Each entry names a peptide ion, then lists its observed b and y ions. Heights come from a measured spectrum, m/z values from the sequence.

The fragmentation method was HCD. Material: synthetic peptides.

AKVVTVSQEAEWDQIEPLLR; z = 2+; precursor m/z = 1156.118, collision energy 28
1) m/z 175.119, Int. 28 (y1)
2) m/z 200.139, Int. 18 (b2)
3) m/z 288.203, Int. 4 (y2)
4) m/z 299.208, Int. 24 (b3)
5) m/z 398.276, Int. 28 (b4)
6) m/z 401.287, Int. 3 (y3)
7) m/z 498.340, Int. 100 (y4)
8) m/z 499.324, Int. 28 (b5)
9) m/z 598.392, Int. 49 (b6)
10) m/z 627.382, Int. 54 (y5)
11) m/z 685.424, Int. 12 (b7)
12) m/z 740.466, Int. 11 (y6)
13) m/z 813.483, Int. 15 (b8)
14) m/z 868.525, Int. 45 (y7)
15) m/z 942.525, Int. 28 (b9)
16) m/z 983.552, Int. 37 (y8)
17) m/z 1013.563, Int. 18 (b10)
18) m/z 1142.605, Int. 27 (b11)
19) m/z 1169.631, Int. 41 (y9)
20) m/z 1298.674, Int. 29 (y10)
21) m/z 1328.684, Int. 14 (b12)
22) m/z 1369.711, Int. 47 (y11)
23) m/z 1443.711, Int. 18 (b13)
24) m/z 1498.754, Int. 23 (y12)
25) m/z 1626.812, Int. 13 (y13)
26) m/z 1684.854, Int. 9 (b15)
27) m/z 1713.844, Int. 42 (y14)
28) m/z 1812.913, Int. 8 (y15)
29) m/z 1813.897, Int. 14 (b16)
30) m/z 1913.960, Int. 4 (y16)

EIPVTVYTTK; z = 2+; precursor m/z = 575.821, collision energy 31
1) m/z 147.113, Int. 7 (y1)
2) m/z 243.134, Int. 11 (b2)
3) m/z 248.160, Int. 3 (y2)
4) m/z 349.208, Int. 8 (y3)
5) m/z 454.758, Int. 100 (y8²⁺)
6) m/z 512.271, Int. 15 (y4)
7) m/z 611.340, Int. 13 (y5)
8) m/z 712.388, Int. 100 (y6)
9) m/z 811.456, Int. 28 (y7)
10) m/z 908.509, Int. 80 (y8)

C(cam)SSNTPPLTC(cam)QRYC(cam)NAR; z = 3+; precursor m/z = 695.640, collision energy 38
1) m/z 175.119, Int. 19 (y1)
2) m/z 246.156, Int. 1 (y2)
3) m/z 248.070, Int. 17 (b2)
4) m/z 335.102, Int. 9 (b3)
5) m/z 360.199, Int. 2 (y3)
6) m/z 449.145, Int. 1 (b4)
7) m/z 520.230, Int. 4 (y4)
8) m/z 550.193, Int. 1 (b5)
9) m/z 564.245, Int. 4 (y8²⁺)
10) m/z 614.769, Int. 10 (y9²⁺)
11) m/z 671.311, Int. 7 (y10²⁺)
12) m/z 683.293, Int. 5 (y5)
13) m/z 719.838, Int. 47 (y11²⁺)
14) m/z 768.364, Int. 100 (y12²⁺)
15) m/z 818.888, Int. 12 (y13²⁺)
16) m/z 875.909, Int. 10 (y14²⁺)
17) m/z 919.425, Int. 16 (y15²⁺)
18) m/z 962.941, Int. 7 (y16²⁺)

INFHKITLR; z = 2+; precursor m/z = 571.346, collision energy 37
1) m/z 175.119, Int. 100 (y1)
2) m/z 228.134, Int. 38 (b2)
3) m/z 384.248, Int. 29 (y6²⁺)
4) m/z 389.251, Int. 19 (y3)
5) m/z 502.335, Int. 37 (y4)
6) m/z 514.804, Int. 31 (y8²⁺)
7) m/z 630.430, Int. 69 (y5)
8) m/z 767.489, Int. 30 (y6)
9) m/z 914.557, Int. 22 (y7)